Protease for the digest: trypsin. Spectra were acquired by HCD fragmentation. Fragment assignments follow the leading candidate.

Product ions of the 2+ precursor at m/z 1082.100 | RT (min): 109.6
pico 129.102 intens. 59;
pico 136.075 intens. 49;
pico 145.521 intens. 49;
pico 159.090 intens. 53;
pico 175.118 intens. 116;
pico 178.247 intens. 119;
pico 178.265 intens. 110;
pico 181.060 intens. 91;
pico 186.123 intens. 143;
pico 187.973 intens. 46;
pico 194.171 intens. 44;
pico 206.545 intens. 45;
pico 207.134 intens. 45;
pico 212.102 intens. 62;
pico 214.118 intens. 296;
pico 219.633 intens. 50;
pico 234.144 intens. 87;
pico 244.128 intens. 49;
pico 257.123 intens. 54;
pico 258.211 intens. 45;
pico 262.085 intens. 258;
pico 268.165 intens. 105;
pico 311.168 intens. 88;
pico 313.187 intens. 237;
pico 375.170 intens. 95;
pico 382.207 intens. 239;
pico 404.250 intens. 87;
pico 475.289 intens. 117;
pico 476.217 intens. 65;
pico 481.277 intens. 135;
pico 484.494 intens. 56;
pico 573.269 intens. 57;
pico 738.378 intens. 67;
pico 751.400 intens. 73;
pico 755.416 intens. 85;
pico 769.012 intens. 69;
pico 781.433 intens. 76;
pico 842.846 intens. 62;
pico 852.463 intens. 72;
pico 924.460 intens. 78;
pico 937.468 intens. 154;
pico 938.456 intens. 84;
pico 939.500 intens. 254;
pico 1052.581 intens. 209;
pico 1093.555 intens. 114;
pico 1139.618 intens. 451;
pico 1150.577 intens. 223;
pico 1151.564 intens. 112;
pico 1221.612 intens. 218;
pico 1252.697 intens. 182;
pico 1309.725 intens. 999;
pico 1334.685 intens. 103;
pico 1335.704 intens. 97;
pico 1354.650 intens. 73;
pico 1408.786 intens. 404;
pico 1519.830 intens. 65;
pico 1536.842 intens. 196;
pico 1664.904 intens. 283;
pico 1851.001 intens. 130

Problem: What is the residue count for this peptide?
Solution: Residue count: 20.

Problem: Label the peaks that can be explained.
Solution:
m/z 175.118: y1 +R
m/z 781.433: y6
m/z 852.463: y7 +A
m/z 939.500: y8 +S
m/z 1052.581: y9 +L
m/z 1139.618: y10 +S
m/z 1252.697: y11 +L
m/z 1309.725: y12 +G
m/z 1408.786: y13 +V
m/z 1536.842: y14 +Q
m/z 1664.904: y15 +Q
m/z 1851.001: y17 +SV
m/z 214.118: b2 +NV
m/z 313.187: b3 +V
m/z 1519.830: y14-NH3
m/z 382.207: b4-H2O
m/z 481.277: b5-H2O
m/z 738.378: b7-NH3
m/z 186.123: a2
m/z 257.123: int. QQ

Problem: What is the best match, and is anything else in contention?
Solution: NVVSVQQVGLSLSAAQFLFR [almost certain, 99%]

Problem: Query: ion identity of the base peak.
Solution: Identity of m/z 1309.725: y12 - the last 12 residues (GLSLSAAQFLFR), charge 1+.